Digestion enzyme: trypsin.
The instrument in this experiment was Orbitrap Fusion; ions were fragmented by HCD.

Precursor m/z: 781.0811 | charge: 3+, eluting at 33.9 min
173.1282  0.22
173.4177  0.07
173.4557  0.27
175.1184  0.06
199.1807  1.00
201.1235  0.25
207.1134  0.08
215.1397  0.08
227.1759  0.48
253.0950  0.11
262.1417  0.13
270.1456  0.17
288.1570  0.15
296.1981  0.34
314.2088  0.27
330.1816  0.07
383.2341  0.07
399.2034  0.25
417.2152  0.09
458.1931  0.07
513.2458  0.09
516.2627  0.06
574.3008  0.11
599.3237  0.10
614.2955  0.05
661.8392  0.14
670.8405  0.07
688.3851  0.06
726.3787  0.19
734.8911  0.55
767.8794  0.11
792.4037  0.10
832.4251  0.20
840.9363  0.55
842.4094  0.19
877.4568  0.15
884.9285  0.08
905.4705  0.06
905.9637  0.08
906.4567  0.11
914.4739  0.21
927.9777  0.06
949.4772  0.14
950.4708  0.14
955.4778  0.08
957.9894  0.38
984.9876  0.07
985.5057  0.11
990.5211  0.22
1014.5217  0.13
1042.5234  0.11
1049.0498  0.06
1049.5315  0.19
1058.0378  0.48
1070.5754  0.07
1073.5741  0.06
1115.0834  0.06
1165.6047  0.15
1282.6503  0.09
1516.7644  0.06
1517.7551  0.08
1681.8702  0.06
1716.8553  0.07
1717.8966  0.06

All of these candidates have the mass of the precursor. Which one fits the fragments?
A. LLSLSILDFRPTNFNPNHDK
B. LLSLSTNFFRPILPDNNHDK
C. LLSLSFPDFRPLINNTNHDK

C, peptide LLSLSFPDFRPLINNTNHDK. Per candidate, the matched b and y ions number 9 for A, 9 for B and 15 for C.

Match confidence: 99%
Peaks accounted for: int. LS-CO at 173.1282 | a2 at 199.1807 | int. LS at 201.1235 | b2 at 227.1759 | int. HD at 253.0950 | y2 at 262.1417 | int. SLS-H2O at 270.1456 | int. SLS at 288.1570 | b3-H2O at 296.1981 | b3 at 314.2088 | y3 at 399.2034 | y4 at 513.2458 | int. PDFR at 516.2627 | y10-H2O(2+) at 574.3008 | y5 at 614.2955 | y12-NH3(2+) at 726.3787 | y12(2+) at 734.8911 | y13(2+) at 792.4037 | y14-NH3(2+) at 832.4251 | y14(2+) at 840.9363 | y15-H2O(2+) at 905.4705 | y15-NH3(2+) at 905.9637 | y15(2+) at 914.4739 | y16-NH3(2+) at 949.4772 | y8 at 955.4778 | y16(2+) at 957.9894 | y17(2+) at 1014.5217 | y18-H2O(2+) at 1049.0498 | y18-NH3(2+) at 1049.5315 | y18(2+) at 1058.0378 | y10 at 1165.6047